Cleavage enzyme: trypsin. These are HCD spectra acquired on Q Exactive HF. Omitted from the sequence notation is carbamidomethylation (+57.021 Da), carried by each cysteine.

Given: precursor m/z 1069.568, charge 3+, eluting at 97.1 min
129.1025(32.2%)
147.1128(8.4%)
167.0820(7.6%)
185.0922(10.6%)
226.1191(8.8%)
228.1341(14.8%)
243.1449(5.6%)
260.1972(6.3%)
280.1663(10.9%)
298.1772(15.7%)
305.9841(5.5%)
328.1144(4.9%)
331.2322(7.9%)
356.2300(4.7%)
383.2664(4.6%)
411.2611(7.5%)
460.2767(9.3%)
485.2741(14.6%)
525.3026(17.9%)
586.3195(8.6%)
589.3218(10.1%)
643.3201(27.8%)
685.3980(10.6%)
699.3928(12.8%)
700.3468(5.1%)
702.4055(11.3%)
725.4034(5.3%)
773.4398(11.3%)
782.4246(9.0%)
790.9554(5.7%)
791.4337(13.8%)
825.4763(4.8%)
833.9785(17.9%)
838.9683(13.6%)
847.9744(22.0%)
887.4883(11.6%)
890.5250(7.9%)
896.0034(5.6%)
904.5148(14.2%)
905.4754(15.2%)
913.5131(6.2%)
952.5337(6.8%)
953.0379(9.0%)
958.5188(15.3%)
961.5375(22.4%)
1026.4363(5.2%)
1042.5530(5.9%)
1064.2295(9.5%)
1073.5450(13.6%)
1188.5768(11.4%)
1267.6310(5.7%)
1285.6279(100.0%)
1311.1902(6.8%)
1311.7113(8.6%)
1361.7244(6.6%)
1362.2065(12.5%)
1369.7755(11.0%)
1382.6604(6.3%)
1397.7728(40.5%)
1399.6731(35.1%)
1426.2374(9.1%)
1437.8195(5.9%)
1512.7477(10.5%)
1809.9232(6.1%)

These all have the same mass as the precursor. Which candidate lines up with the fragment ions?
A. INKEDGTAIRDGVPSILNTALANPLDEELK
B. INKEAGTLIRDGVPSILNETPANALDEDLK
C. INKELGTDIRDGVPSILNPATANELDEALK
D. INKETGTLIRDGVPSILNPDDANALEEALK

INKETGTLIRDGVPSILNPDDANALEEALK, listed as D. How many b and y ions does each candidate match? 7 for A, 7 for B, 9 for C and 31 for D.

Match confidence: 99%
Interpreted peaks:
129.1025	y1-H2O
147.1128	y1
167.0820	PS-H2O internal
185.0922	PS internal
228.1341	b2
243.1449	NK internal
260.1972	y2
280.1663	PSI-H2O internal
298.1772	PSI internal
328.1144	PDD internal
331.2322	y3
356.2300	b3
411.2611	PSIL internal
460.2767	y4
485.2741	b4
525.3026	PSILN internal
586.3195	b5
589.3218	y5
643.3201	y12^2+
699.3928	b13^2+
700.3468	y13^2+
702.4055	y6
773.4398	y7
782.4246	b15-H2O^2+
791.4337	b15^2+
838.9683	b16-H2O^2+
847.9744	b16^2+
887.4883	y8
896.0034	b17-NH3^2+
904.5148	b17^2+
905.4754	y17^2+
953.0379	b18-NH3^2+
958.5188	y9
961.5375	b18^2+
1073.5450	y10
1188.5768	y11
1267.6310	y12-H2O
1285.6279	y12
1311.1902	y25^2+
1361.7244	y26^2+
1369.7755	a13
1382.6604	y13-NH3
1397.7728	b13
1399.6731	y13
1426.2374	y27^2+
1512.7477	y14
1809.9232	y17